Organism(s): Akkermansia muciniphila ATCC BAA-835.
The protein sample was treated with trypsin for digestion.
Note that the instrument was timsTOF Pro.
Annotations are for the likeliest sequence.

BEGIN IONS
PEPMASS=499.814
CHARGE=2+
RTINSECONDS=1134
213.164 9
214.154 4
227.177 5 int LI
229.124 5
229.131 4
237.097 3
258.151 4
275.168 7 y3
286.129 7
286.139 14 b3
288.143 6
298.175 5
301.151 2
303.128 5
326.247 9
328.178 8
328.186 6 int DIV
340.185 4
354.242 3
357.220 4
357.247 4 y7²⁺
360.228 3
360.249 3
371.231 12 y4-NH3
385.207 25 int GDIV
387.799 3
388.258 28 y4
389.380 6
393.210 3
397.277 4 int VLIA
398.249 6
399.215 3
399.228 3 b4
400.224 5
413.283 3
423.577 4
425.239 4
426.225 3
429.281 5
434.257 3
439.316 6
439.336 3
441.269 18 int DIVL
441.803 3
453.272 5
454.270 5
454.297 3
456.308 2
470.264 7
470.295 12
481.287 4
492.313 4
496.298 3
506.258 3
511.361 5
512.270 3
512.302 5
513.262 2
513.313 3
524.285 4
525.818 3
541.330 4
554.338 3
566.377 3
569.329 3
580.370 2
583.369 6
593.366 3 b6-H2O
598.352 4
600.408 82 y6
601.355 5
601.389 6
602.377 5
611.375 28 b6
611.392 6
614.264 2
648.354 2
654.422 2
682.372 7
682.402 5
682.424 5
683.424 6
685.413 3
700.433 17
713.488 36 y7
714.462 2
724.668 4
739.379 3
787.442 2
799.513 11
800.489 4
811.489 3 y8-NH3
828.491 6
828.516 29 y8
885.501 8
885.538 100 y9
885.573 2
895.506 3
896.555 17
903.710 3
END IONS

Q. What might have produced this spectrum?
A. LGDIVLIAGK (99%)

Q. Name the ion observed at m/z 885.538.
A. m/z 885.538 is due to y9, that is, the last 9 residues (GDIVLIAGK), charge 1+.